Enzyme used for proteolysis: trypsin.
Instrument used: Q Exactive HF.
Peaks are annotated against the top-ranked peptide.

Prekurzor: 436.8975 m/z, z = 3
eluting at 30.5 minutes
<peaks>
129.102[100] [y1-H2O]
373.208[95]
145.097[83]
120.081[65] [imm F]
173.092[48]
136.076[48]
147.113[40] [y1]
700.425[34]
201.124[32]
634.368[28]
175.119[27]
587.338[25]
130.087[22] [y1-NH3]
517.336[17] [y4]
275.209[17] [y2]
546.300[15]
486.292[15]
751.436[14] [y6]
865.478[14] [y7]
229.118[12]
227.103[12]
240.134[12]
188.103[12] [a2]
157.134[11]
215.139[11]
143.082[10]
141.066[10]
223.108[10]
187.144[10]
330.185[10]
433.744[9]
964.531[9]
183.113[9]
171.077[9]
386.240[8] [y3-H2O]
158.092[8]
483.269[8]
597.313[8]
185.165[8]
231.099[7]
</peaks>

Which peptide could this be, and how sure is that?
{"NTEVNSFLEKK": 0.99}
Likely also present: TAITIPEK [z=2] - b2 173.092, y3 373.208, y4 486.292, y5 587.338, y6 700.425